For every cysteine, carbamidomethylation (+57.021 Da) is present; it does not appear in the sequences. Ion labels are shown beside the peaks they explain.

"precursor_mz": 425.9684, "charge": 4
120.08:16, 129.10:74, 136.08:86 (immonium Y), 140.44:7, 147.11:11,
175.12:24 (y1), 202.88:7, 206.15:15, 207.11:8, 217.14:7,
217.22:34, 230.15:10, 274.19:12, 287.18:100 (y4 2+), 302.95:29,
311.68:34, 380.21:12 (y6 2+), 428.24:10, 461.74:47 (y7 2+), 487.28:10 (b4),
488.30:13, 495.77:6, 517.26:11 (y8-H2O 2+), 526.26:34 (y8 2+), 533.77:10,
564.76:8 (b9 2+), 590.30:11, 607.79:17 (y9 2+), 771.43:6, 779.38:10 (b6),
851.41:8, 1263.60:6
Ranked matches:
#1 RKMAYEYADERLR (prob. 0.99)
Modified residues: none
Theoretical neutral mass: 1699.8464 Da
Share of listed intensity explained: 52%
Backbone bonds with an ion: 6 of 12
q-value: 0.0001
Protein's organism: Homo sapiens
Precursor neutral mass: 1699.844 Da

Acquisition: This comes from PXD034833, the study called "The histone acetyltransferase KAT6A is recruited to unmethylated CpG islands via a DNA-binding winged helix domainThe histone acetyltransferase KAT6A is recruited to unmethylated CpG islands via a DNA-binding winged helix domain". Origin (species): Homo sapiens. The enzyme used for digestion was trypsin. Instrument: Q Exactive HF (fragmentation by HCD).